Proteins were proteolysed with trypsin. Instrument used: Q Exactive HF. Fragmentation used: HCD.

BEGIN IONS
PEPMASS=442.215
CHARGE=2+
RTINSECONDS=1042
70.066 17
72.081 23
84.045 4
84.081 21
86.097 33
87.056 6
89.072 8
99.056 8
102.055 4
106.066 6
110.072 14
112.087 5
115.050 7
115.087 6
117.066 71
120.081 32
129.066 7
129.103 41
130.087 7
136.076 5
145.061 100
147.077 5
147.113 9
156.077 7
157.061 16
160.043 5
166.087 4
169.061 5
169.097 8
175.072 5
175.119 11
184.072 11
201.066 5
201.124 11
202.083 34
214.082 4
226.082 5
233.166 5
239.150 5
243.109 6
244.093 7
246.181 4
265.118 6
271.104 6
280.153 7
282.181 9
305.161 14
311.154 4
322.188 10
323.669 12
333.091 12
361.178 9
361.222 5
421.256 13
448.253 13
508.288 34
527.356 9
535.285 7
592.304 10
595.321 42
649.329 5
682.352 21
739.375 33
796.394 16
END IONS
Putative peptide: SGGSREYK (probable, 90%); SGGDGSYLK (outside chance, 5%)
Molecular formula: C36H58N12O14 | Explained intensity: 49% | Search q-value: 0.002 | Precursor neutral mass: 882.415 Da
Peak labels under the best match: imm E-H2O = 84.05, imm K-NH3 = 84.08, GG-CO internal = 87.06, imm E = 102.06, imm R-NH3 = 112.09, GG internal = 115.05, a2+ = 117.07, y1-H2O+ = 129.10, y1-NH3+ = 130.09, imm Y = 136.08, b2+ = 145.06, y1+ = 147.11, b3-H2O+ = 184.07, b3+ = 202.08, b4-H2O+ = 271.10, y4+ = 595.32, y5+ = 682.35, y6+ = 739.38, y7+ = 796.39